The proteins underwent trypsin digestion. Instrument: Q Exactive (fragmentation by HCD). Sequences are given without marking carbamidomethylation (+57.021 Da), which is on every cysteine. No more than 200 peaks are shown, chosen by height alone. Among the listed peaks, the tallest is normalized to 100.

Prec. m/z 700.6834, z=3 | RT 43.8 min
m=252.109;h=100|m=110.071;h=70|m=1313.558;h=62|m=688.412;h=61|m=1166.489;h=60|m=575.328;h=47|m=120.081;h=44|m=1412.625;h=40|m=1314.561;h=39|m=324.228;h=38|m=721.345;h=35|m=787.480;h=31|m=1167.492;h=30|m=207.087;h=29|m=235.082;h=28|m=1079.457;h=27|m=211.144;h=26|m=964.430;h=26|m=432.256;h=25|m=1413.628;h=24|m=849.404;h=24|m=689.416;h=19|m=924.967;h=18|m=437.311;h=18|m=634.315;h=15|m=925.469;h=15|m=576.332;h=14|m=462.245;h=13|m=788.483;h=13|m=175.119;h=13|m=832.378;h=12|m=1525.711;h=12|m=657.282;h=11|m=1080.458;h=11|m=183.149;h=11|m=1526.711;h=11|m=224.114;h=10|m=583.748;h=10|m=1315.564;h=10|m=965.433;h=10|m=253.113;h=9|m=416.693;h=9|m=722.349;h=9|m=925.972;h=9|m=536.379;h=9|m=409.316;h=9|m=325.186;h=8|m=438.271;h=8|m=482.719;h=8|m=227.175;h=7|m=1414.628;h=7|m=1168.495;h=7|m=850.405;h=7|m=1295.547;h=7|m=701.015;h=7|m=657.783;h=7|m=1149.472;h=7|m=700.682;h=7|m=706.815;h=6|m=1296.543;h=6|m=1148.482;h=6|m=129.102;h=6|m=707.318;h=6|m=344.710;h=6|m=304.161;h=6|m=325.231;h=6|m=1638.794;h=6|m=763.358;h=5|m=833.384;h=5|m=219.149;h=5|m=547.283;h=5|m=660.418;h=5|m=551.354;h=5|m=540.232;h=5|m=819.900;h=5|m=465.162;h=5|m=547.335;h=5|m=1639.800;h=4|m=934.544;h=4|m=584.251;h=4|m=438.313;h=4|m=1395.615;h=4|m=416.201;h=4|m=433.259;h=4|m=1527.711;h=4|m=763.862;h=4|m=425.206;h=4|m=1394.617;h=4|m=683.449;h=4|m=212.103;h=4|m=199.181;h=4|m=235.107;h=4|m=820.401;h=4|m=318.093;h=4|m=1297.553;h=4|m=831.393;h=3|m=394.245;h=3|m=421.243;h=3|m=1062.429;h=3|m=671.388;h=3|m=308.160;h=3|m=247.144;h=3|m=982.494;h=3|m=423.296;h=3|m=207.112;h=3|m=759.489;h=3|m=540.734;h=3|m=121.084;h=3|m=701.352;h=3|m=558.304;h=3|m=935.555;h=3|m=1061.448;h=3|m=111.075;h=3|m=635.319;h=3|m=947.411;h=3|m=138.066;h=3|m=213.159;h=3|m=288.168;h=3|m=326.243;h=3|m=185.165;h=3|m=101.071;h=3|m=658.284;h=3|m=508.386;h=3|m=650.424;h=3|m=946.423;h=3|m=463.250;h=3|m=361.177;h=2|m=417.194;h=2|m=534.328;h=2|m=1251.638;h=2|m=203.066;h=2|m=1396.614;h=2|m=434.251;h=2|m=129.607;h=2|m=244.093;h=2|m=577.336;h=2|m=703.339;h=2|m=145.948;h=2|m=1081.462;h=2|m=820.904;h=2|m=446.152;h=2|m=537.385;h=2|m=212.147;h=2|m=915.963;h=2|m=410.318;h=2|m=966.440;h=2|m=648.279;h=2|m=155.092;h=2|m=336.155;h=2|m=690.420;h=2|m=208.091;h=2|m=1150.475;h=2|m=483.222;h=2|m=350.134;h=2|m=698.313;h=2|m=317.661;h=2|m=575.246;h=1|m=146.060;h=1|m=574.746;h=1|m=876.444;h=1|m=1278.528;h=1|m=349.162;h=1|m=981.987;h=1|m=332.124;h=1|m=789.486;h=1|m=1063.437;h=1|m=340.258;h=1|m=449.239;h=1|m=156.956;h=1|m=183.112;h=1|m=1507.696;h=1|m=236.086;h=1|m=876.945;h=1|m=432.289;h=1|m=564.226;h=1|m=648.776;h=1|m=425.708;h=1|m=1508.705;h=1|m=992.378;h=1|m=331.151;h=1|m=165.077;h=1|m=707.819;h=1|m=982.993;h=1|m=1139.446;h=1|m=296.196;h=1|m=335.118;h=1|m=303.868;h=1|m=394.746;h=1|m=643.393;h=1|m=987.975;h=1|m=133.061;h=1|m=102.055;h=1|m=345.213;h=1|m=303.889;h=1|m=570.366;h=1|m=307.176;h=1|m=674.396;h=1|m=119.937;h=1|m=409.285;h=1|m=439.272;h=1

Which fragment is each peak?
101.071 Imm-Q, 102.055 Imm-E, 110.071 Imm-H, 111.075 Imm-H+i, 120.081 Imm-F, 121.084 Imm-F+i, 175.119 y1, 183.149 int. PL-CO, 185.165 int. IV-CO, 199.181 int. LL-CO, 203.066 int. SD, 207.112 int. FS-CO, 211.144 int. PL, 212.103 int. NP, 212.147 int. PL+i, 213.159 int. IV, 219.149 int. VF-CO, 224.114 a2, 227.175 int. LL, 235.082 b2-NH3, 235.107 int. FS, 236.086 b2-NH3+i, 244.093 int. DQ, 247.144 int. VF, 252.109 b2, 253.113 b2+i, 288.168 b5(2+), 304.161 y2, 317.661 y5(2+), 318.093 int. SDD, 324.228 int. PLL, 325.186 int. NPL, 325.231 int. PLL+i, 326.243 int. LIV, 331.151 b3-H2O, 332.124 int. FSD-H2O, 340.258 int. LLI, 344.710 b6(2+), 345.213 b6(2+)+i, 349.162 b3, 350.134 int. FSD, 361.177 y6(2+), 394.245 b7(2+), 394.746 b7(2+)+i, 416.201 y7-H2O(2+), 416.693 y7-NH3(2+), 417.194 y7-NH3(2+)+i, 425.206 y7(2+), 425.708 y7(2+)+i, 432.256 y3, 433.259 y3+i, 434.251 a4, 437.311 int. PLLI, 438.271 int. NPLL, 438.313 int. PLLI+i, 439.272 int. NPLL+i, 446.152 int. SDDQ, 462.245 b4, 463.250 b4+i, 465.162 int. FSDD, 482.719 y8(2+), 483.222 y8(2+)+i, 536.379 int. PLLIV, 537.385 int. PLLIV+i, 540.232 y9(2+), 540.734 y9(2+)+i, 547.283 y4, 547.335 a5, 558.304 b5-NH3, 574.746 y10-H2O(2+), 575.246 y10-H2O(2+)+i, 575.328 b5, 576.332 b5+i, 577.336 b5+2i, 583.748 y10(2+), 584.251 y10(2+)+i, 634.315 y5, 635.319 y5+i, 648.279 y11-H2O(2+), 648.776 y11-H2O(2+)+i, 657.282 y11(2+), 657.783 y11(2+)+i, 658.284 y11(2+)+2i, 660.418 a6, 671.388 b6-NH3, 683.449 int. PLLIVF, 688.412 b6, 689.416 b6+i, 690.420 b6+2i, 700.682 parent(3+), 701.015 parent(3+)+i, 701.352 parent(3+)+2i, 703.339 y6-H2O, 706.815 y12(2+), 707.318 y12(2+)+i, 707.819 y12(2+)+2i, 721.345 y6, 722.349 y6+i, 759.489 a7, 763.358 y13(2+), 763.862 y13(2+)+i, 787.480 b7, 788.483 b7+i, 789.486 b7+2i, 819.900 y14(2+), 820.401 y14(2+)+i, 820.904 y14(2+)+2i, 831.393 y7-H2O, 832.378 y7-NH3, 833.384 y7-NH3+i, 849.404 y7, 850.405 y7+i, 876.444 y15(2+), 876.945 y15(2+)+i, 915.963 y16-H2O(2+), 924.967 y16(2+), 925.469 y16(2+)+i, 925.972 y16(2+)+2i, 934.544 b8, 935.555 b8+i, 946.423 y8-H2O, 947.411 y8-NH3, 964.430 y8, 965.433 y8+i, 966.440 y8+2i, 981.987 y17(2+), 1061.448 y9-H2O, 1062.429 y9-NH3, 1063.437 y9-NH3+i, 1079.457 y9, 1080.458 y9+i, 1081.462 y9+2i, 1148.482 y10-H2O, 1149.472 y10-NH3, 1150.475 y10-NH3+i, 1166.489 y10, 1167.492 y10+i, 1168.495 y10+2i, 1251.638 b11, 1295.547 y11-H2O, 1296.543 y11-H2O+i, 1297.553 y11-H2O+2i, 1313.558 y11, 1314.561 y11+i, 1315.564 y11+2i, 1394.617 y12-H2O, 1395.615 y12-H2O+i, 1396.614 y12-H2O+2i, 1412.625 y12, 1413.628 y12+i, 1414.628 y12+2i, 1507.696 y13-H2O, 1508.705 y13-H2O+i, 1525.711 y13, 1526.711 y13+i, 1527.711 y13+2i, 1638.794 y14, 1639.800 y14+i

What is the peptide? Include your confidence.
HNPLLIVFSDDQSSDKER
Certainty: almost certain, 99%